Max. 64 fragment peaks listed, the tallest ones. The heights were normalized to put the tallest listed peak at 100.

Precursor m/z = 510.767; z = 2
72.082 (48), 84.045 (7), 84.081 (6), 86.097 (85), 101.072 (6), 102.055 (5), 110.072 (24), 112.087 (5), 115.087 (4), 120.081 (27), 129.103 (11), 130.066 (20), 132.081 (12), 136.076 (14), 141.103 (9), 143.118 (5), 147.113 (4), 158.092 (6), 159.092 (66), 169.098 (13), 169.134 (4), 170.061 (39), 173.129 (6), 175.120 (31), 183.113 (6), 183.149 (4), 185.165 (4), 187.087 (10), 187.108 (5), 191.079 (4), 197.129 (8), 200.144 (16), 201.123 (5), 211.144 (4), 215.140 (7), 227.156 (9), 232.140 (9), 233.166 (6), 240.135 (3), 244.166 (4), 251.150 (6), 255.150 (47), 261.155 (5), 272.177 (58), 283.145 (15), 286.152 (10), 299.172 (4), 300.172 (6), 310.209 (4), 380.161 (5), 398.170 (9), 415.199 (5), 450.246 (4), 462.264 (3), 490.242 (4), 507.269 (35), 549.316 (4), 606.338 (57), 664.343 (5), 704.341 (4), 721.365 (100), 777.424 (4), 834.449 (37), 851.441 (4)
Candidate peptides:
#1 WLDVGFQR 0.99
Formula: C48H69N13O12 | Calculated monoisotopic mass: 1019.5189 Da | Share of listed intensity explained: 60% | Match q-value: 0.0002 | Protein match: DUF3558 domain-containing protein (SRIMR7_21605, A0ABY3Z5E9) | Organism: Streptomyces rimosus | Order taken from the database: F6-Q7
Annotated peaks: imm V at 72.08 | imm Q-NH3 at 84.05 | imm L/I at 86.10 | imm Q at 101.07 | imm R-NH3 at 112.09 | imm F at 120.08 | y1-NH3 at 158.09 | imm W at 159.09 | y1 at 175.12 | a2 at 272.18 | y2-NH3 at 286.15 | b2 at 300.17 | b3 at 415.20 | y3 at 450.25 | y4-NH3 at 490.24 | y4 at 507.27 | y5 at 606.34 | y6-NH3 at 704.34 | y6 at 721.37 | y7 at 834.45

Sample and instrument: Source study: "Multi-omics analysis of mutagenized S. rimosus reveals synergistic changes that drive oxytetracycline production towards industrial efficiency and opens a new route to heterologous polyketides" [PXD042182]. Species sampled: Streptomyces rimosus subsp. rimosus. Conditions of this sample: material: cells. Protease used: trypsin. The mass spectrometer used for acquisition was Q Exactive HF. The software merged each recognised isotope cluster into one peak at charge 1.